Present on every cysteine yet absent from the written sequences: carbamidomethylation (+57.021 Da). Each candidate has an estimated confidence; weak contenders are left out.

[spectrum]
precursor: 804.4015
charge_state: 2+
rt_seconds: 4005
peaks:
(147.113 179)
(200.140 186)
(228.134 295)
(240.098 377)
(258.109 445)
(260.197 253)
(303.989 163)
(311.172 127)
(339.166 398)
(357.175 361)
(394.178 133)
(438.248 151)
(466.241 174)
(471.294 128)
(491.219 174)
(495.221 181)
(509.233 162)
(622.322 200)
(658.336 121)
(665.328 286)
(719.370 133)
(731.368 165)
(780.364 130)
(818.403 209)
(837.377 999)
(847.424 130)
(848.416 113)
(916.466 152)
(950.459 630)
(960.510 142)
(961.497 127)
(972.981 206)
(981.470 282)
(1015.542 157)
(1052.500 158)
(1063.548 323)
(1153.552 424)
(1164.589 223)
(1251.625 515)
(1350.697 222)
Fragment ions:
147.113  y1
394.178  y3
495.221  y4
665.328  y6
780.364  y7
837.377  y8
950.459  y9
1063.548  y10
1164.589  y11
1251.625  y12
1350.697  y13
258.109  b2
357.175  b3
658.336  b6
731.368  y14-NH3^2
240.098  b2-H2O
339.166  b3-H2O
200.140  internal QV-CO
228.134  internal QV
Call: EQVSTLIGDGLTSCK
Reliability: high
Mods: only the fixed ones; Chemical formula: C66H114N18O26S; Mass error: +0.8 ppm; Explained intensity: 62%; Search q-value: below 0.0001; Source protein: tRNA (guanine(6)-N(2))-methyltransferase THUMP3 (THUMPD3, Q2T9W2); Position in protein: 196-210; Observed mass: 1606.788 Da

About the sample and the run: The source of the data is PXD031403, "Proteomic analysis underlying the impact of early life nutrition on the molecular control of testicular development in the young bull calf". The sample originates from Bos taurus. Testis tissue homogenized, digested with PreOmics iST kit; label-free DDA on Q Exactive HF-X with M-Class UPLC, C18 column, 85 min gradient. Sample details: material: testes parenchyma. The protein sample was treated with trypsin for digestion. Frag. method: HCD.